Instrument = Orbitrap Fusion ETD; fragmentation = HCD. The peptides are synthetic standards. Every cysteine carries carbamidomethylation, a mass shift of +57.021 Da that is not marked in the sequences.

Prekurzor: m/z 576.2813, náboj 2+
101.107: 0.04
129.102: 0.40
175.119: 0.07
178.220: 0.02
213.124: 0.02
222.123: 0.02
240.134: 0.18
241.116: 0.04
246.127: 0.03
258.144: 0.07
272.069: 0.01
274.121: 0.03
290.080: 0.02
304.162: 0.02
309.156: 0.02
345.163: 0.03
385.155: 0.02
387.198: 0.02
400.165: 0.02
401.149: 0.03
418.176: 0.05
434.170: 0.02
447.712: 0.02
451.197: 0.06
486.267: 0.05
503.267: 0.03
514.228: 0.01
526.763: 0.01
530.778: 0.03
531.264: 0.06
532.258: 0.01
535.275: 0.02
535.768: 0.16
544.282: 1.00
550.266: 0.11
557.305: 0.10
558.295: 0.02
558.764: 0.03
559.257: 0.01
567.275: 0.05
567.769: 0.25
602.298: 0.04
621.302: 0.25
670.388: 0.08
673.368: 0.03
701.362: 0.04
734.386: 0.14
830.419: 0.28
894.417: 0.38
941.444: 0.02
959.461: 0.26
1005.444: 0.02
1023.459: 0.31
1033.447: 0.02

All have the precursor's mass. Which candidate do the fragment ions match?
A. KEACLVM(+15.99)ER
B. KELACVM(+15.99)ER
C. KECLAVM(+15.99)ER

Candidate C: KECLAVM(+15.99)ER.

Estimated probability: 99%
Peak annotations:
  101.107 a1
  175.119 y1
  240.134 b2-H2O
  241.116 b2-NH3
  246.127 int. CL-CO
  258.144 b2
  272.069 int. EC-H2O
  274.121 int. CL
  290.080 int. EC
  304.162 y2
  345.163 int. CLA
  387.198 y3-CH4SO
  400.165 b3-H2O
  401.149 b3-NH3
  418.176 b3
  434.170 y3-NH3
  447.712 y7 2+
  451.197 y3
  486.267 y4-CH4SO
  503.267 a4
  514.228 b4-NH3
  531.264 b4
  532.258 y4-H2O
  544.282 precursor-CH4SO 2+
  550.266 y4
  557.305 y5-CH4SO
  567.275 precursor-H2O 2+
  567.769 precursor-NH3 2+
  602.298 b5
  621.302 y5
  670.388 y6-CH4SO
  673.368 a6
  701.362 b6
  734.386 y6
  830.419 y7-CH4SO
  894.417 y7
  959.461 y8-CH4SO
  1005.444 y8-H2O
  1023.459 y8